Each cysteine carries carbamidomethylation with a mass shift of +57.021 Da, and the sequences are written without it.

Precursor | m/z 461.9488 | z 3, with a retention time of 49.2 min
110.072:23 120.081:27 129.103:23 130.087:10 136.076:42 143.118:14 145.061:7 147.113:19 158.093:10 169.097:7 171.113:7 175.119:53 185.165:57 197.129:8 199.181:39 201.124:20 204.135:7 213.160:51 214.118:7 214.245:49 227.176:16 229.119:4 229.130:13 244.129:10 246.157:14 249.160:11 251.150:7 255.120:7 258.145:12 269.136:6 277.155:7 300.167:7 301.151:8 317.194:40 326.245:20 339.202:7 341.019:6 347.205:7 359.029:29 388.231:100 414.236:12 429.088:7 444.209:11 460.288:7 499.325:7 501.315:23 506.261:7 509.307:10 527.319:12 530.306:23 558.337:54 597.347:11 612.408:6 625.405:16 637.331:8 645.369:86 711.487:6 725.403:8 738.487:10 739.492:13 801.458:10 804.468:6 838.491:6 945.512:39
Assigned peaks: 175.119 is y1 +R | 246.157 is y2 +A | 317.194 is y3 +A | 388.231 is y4 +A | 501.315 is y5 +L | 558.337 is y6 +G | 645.369 is y7 +S | 801.458 is y9 +GV | 945.512 is y11 +GS | 213.160 is b2 +VI | 326.245 is b3 +I | 158.093 is y1-NH3 | 229.130 is y2-NH3 | 300.167 is y3-NH3 | 185.165 is a2 | 143.118 is int(IG-CO) | 145.061 is int(GS) | 171.113 is int(IG) | 199.181 is int(II-CO) | 214.118 is int(AAA) | 227.176 is int(II) | 258.145 is int(IGS) | 301.151 is int(GSGV)
Matches:
1. VIIIGSGVSGLAAAR (high)
Modifications: none
Elemental formula: C61H110N18O18
Calculated mass: 1382.8245 Da
Matched intensity: 57%
Bonds covered: 11 of 14
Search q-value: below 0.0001
Organism: Homo sapiens
Order taken from the database: V1-I2, G5-S6, G7-V8
Probably mixed in: KDVYVQLYLQHLTAR, charge 4, m/z 462.51; its peaks: 244.129 is b2 | 347.205 is y3 | 460.288 is y4 | 506.261 is b4 | 597.347 is y5 | 725.403 is y6 | 838.491 is y7

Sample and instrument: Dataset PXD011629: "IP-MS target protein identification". Antibody cross-linked to CNBr-activated Sepharose 4B, pull-down from membrane or nuclear extracts; target band excised from Coomassie-stained SDS-PAGE, in-gel digested; LC-MS/MS on Q Exactive or LTQ Orbitrap Velos. Experimental condition: material: SDS-PAGE gel band of immunoprecipitate; treatment: immunoprecipitation with monoclonal antibody; extract: antibody pull-down, in-gel digest. The sample was digested using trypsin. Fragmentation = HCD.